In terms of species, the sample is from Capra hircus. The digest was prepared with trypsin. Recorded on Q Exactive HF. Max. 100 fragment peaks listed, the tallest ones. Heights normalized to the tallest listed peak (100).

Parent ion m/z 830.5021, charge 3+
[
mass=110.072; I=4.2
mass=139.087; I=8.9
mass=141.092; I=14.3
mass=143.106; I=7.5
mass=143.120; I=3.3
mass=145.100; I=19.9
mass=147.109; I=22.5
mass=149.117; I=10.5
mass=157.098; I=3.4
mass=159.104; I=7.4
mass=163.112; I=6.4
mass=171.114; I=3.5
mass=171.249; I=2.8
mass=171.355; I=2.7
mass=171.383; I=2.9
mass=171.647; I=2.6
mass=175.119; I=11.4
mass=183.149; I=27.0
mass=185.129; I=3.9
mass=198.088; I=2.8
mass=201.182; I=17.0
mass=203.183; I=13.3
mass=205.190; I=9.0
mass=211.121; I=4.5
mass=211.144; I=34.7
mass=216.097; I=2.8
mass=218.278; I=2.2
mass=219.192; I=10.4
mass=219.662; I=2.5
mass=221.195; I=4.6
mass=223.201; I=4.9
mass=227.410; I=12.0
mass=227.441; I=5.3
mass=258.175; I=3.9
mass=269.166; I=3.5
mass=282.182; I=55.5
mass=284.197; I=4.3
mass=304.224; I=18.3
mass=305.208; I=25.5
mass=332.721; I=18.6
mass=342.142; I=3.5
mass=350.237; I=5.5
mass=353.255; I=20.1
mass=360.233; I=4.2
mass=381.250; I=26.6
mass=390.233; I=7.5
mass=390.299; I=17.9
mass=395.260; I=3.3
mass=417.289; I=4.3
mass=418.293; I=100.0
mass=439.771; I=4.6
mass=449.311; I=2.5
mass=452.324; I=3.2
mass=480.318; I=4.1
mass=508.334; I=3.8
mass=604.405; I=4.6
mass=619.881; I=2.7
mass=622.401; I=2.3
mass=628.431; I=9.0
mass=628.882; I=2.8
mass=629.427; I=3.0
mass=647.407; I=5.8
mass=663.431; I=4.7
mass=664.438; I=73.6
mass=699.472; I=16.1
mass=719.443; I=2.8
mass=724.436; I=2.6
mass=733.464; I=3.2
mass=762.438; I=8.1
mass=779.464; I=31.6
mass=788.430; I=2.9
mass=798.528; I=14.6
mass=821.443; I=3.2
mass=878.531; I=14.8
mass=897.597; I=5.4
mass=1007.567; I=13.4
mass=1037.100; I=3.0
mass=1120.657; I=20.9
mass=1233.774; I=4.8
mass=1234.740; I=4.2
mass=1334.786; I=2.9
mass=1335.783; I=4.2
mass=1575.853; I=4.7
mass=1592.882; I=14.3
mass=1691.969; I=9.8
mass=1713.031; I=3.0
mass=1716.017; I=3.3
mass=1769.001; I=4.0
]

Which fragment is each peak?
y1+ +R (175.119) | y3+ +GK[iTRAQ8plex] (664.438) | y3++ (332.721) | y4+ +N[Deamidated] (779.464) | y4++ (390.233) | y5+ +V (878.531) | y5++ (439.771) | y6+ +E (1007.567) | y7+ +I (1120.657) | y9+ +TI (1334.786) | y12+ +GSN (1592.882) | y13+ +V (1691.969) | b1+ +[iTRAQ8plex]-L (418.293) | b3+ +PL (628.431) | b4+ +A (699.472) | b5+ +V (798.528) | b6+ +V (897.597) | y3-NH3+ (647.407) | y4-NH3+ (762.438) | y12-NH3+ (1575.853) | y12-NH3++ (788.430) | a1+ (390.299) | internal-VG (157.098) | internal-PL-CO (183.149) | internal-LA (185.129) | internal-NT-H2O (198.088) | internal-PL (211.144) | internal-NT (216.097) | internal-PLA (282.182) | internal-LAV (284.197) | internal-PLAV (381.250) | internal-PLAVV (480.318) | y9+ isotope (1335.783)

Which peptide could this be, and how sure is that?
{"[iTRAQ8plex]-LPLAVVGSNTIIEVN[Deamidated]GK[iTRAQ8plex]R": "confident, 99%"}

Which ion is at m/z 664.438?
Peak at m/z 664.438, assigned y3+: the last 3 residues (GKR), charge 1+.

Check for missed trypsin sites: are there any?
The peptide has 1, after K17.